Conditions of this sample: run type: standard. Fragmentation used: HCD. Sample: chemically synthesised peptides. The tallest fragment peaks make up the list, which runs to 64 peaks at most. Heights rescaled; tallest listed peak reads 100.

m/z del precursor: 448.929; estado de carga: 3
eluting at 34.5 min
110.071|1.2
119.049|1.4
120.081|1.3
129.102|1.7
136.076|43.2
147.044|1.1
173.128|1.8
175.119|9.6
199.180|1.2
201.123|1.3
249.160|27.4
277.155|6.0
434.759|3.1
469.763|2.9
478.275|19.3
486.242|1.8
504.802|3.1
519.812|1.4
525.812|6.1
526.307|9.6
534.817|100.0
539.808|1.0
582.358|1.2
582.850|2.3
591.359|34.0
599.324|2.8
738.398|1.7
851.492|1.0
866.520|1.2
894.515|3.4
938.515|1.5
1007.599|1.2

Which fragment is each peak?
ion	m/z
y1 +R	175.119
y4 +SSH	486.242
y5 +L	599.324
y7 2+ +IR	434.759
y8 2+ +S	478.275
y9 2+ +L	534.817
y10 2+ +L	591.359
b2 +YL	277.155
y6-NH3	738.398
y7-NH3	851.492
y8-NH3	938.515
y8-NH3 2+	469.763
y9-H2O 2+	525.812
y9-NH3 2+	526.307
y10-H2O 2+	582.358
y10-NH3 2+	582.850
a2	249.160
int(LS-CO)	173.128
int(LS)	201.123
immonium H	110.071
immonium Y	136.076

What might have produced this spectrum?
YLLSIRLSSHR (0.99)

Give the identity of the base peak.
m/z 534.817, ion y9 2+, the last 9 residues (LSIRLSSHR), charge 2+.

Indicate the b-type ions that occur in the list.
b2.